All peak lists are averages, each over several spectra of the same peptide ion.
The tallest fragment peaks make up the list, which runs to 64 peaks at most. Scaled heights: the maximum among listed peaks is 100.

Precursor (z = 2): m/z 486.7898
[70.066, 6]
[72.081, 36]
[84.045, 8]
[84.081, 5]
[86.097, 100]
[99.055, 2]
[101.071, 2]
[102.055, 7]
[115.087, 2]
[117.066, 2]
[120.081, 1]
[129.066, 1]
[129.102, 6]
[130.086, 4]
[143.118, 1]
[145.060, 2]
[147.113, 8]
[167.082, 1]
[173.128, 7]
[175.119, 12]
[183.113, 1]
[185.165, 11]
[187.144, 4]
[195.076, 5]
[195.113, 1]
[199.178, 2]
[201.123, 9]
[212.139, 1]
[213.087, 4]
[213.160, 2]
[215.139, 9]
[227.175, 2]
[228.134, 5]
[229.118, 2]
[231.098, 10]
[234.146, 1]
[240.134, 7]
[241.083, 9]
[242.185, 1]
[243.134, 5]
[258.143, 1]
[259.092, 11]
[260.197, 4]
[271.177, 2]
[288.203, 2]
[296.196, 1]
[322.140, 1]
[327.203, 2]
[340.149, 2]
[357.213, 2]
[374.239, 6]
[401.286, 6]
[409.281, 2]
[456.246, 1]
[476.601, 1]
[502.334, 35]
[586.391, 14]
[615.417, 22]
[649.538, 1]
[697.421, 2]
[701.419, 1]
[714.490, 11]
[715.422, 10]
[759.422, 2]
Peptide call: EEVITLIR, good
PTMs: none
Molecular formula: C43H77N11O14
Monoisotopic mass: 971.5651 Da
Intensity explained: 70%
Order not shown by the fragments: none
Fragment assignments: 72.081 [immonium V] | 84.045 [immonium E-H2O] | 86.097 [immonium L/I] | 102.055 [a1] | 175.119 [y1] | 185.165 [VI-CO internal] | 187.144 [IT-CO internal] | 199.178 [LI-CO internal] | 201.123 [EV-CO internal] | 213.160 [VI internal] | 215.139 [IT internal] | 227.175 [LI internal] | 229.118 [EV internal] | 231.098 [a2] | 241.083 [b2-H2O] | 259.092 [b2] | 271.177 [y2-NH3] | 288.203 [y2] | 340.149 [b3-H2O] | 401.286 [y3] | 502.334 [y4] | 615.417 [y5] | 714.490 [y6]

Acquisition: Sample source (organism): Mus musculus. Ions fragmented via HCD.